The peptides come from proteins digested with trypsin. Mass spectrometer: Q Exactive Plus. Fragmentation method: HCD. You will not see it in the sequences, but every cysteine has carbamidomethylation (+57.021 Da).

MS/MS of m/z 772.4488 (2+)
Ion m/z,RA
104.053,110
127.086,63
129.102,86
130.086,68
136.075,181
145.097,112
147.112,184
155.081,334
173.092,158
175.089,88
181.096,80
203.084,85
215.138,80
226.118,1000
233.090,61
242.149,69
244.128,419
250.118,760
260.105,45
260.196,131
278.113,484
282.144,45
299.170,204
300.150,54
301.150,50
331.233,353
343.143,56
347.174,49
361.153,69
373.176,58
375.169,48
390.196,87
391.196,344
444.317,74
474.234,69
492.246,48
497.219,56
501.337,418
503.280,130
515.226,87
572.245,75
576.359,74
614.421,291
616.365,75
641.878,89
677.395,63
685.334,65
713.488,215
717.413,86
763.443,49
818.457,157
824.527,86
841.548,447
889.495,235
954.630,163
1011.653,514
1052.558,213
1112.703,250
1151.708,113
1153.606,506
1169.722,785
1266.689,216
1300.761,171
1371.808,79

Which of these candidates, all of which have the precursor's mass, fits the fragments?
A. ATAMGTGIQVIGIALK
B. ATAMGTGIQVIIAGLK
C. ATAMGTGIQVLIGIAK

ATAMGTGIQVIGIALK, labeled A.

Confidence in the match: 99%
Peak assignments: 147.112 -> y(1) +K; 260.196 -> y(2) +L; 331.233 -> y(3) +A; 444.317 -> y(4) +I; 501.337 -> y(5) +G; 614.421 -> y(6) +I; 713.488 -> y(7) +V; 841.548 -> y(8) +Q; 954.630 -> y(9) +I; 1011.653 -> y(10) +G; 1112.703 -> y(11) +T; 1169.722 -> y(12) +G; 1300.761 -> y(13) +M; 1371.808 -> y(14) +A; 173.092 -> b(2) +AT; 244.128 -> b(3) +A; 375.169 -> b(4) +M; 129.102 -> y(1)-H2O; 130.086 -> y(1)-NH3; 824.527 -> y(8)-NH3; 1151.708 -> y(12)-H2O; 576.359 -> y(12)-H2O^2; 641.878 -> y(13)-H2O^2; 677.395 -> y(14)-H2O^2; 155.081 -> b(2)-H2O; 226.118 -> b(3)-H2O; 515.226 -> b(6)-H2O; 572.245 -> b(7)-H2O; 685.334 -> b(8)-H2O; 1266.689 -> b(14)-H2O; 145.097 -> a(2); 347.174 -> a(4); 763.443 -> precursor-H2O^2; 175.089 -> internal AM-CO; 203.084 -> internal AM; 242.149 -> internal IQ; 260.105 -> internal AMG; 299.170 -> internal GIQ; 361.153 -> internal TAMG; 104.053 -> imm. M
Apparently also in the isolation window: NYITYATTLLQDK/2 at m/z 772.40, with 278.113 -> b(2); 390.196 -> y(3); 391.196 -> b(3); 492.246 -> b(4); 503.280 -> y(4); 616.365 -> y(5); 717.413 -> y(6); 818.457 -> y(7); 889.495 -> y(8); 1052.558 -> y(9); 1153.606 -> y(10)